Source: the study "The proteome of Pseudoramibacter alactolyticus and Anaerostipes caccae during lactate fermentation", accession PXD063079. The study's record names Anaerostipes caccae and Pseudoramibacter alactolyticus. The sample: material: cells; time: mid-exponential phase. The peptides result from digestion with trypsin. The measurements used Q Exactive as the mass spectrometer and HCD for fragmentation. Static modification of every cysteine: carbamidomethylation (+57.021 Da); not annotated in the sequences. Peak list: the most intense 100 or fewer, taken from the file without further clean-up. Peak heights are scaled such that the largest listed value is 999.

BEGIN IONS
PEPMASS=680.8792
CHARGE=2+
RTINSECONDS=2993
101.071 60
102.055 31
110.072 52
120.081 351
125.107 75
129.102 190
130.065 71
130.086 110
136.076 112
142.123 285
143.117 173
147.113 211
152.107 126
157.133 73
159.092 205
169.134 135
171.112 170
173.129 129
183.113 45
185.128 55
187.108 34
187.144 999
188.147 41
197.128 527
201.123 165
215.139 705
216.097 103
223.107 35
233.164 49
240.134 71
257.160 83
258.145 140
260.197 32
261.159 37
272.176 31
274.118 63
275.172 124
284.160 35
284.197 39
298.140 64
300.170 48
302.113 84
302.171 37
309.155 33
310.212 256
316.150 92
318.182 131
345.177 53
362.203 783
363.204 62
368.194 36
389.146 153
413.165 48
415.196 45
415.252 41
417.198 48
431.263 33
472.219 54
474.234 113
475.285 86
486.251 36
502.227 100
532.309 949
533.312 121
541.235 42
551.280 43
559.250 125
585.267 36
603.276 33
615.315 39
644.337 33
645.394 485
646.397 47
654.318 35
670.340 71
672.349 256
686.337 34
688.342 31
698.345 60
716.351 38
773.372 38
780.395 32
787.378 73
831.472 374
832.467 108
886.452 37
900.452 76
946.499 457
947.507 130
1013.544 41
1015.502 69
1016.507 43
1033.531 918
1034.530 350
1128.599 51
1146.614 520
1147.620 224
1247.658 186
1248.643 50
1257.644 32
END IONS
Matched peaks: 147.113 y1 +K, 275.172 y2 +Q, 362.203 y3 +S, 475.285 y4 +I, 532.309 y5 +G, 645.394 y6 +I, 831.472 y7 +W, 946.499 y8 +D, 1033.531 y9 +S, 1146.614 y10 +L, 1247.658 y11 +T, 215.139 b2 +LT, 415.252 b4 +LS, 129.102 y1-H2O, 130.086 y1-NH3, 257.160 y2-H2O, 258.145 y2-NH3, 345.177 y3-NH3, 1128.599 y10-H2O, 197.128 b2-H2O, 310.212 b3-H2O, 698.345 b6-H2O, 187.144 a2, 143.117 internal IG-CO, 171.112 internal IG, 173.129 internal LS-CO, 183.113 internal LS-H2O, 201.123 internal LS, 216.097 internal SQ, 272.176 internal WI-CO, 274.118 internal DW-CO, 284.160 internal TLS-H2O, 284.197 internal IGI, 298.140 internal LSD-H2O, 300.170 internal WI, 302.113 internal DW, 302.171 internal TLS, 316.150 internal LSD, 389.146 internal SDW, 415.196 internal DWI, 417.198 internal TLSD, 472.219 internal DWIG, 502.227 internal LSDW, 101.071 immonium Q, 159.092 immonium W, 188.147 a2 isotope, 363.204 y3 isotope, 533.312 y5 isotope, 646.397 y6 isotope, 947.507 y8 isotope, 1034.530 y9 isotope, 1147.620 y10 isotope
Shortlist:
1. LTLSDWIGISQK (firm)
PTMs: none | Formula: C62H101N15O19 | Mass error: +3.0 ppm | Explained intensity: 76% | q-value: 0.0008 | Species: Pseudoramibacter alactolyticus | Precursor neutral mass: 1359.744 Da | Stretches of unproven order: none